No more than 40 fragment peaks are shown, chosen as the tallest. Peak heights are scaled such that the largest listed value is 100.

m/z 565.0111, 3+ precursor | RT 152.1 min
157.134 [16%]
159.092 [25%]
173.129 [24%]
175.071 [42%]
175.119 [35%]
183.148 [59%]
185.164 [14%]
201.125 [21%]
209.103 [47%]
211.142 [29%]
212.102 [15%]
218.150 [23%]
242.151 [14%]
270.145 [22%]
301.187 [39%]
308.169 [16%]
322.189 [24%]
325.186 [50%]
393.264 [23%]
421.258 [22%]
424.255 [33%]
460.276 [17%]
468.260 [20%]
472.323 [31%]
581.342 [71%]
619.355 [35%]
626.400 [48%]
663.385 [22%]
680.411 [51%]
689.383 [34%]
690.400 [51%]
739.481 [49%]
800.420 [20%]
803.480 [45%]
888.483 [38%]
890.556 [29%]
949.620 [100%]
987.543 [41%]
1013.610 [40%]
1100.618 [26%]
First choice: KQPNLVPLLAM[Oxidation]LLAR
How sure: very strong
Molecular formula: C77H137N21O19S; Calculated mass: 1692.0120 Da; Bond coverage: 8 of 14; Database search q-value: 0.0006; Source protein: Transferase/phosphorylase (Rmet_0274, Q1LRR6); Position in protein: 100-114; Organism: Cupriavidus metallidurans; Stretches of unproven order: K1-N4, P7-L8, L12-A14
Peak identities: y1 +R at 175.12, y4 +LLA at 472.32, y5 +M[Oxidation] at 619.36, y6 +A at 690.40, y7 +L at 803.48, y9 +PL at 1013.61, b4 at 468.26, b5 +L at 581.34, b6 +V at 680.41, b8 +PL at 890.56, y6-CH4SO at 626.40, y7-CH4SO at 739.48, y9-CH4SO at 949.62, b6-NH3 at 663.39, int. PNL at 325.19, int. PNLV at 424.26
Probably co-isolated: SSLVAHLVAQTQLEAK, charge 3, m/z 565.65; its peaks: b2 at 175.07, y2 at 218.15, y4 at 460.28, y6 at 689.38, y8 at 888.48, y9 at 987.54

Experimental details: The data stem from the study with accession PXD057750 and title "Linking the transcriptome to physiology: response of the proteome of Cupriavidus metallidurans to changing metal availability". In terms of species, the sample is from Cupriavidus metallidurans CH34. Sample conditions: medium: Tris-buffered mineral salt medium with sodium gluconate. The sample was digested using trypsin. Data were collected with HCD fragmentation on Orbitrap Exploris 480.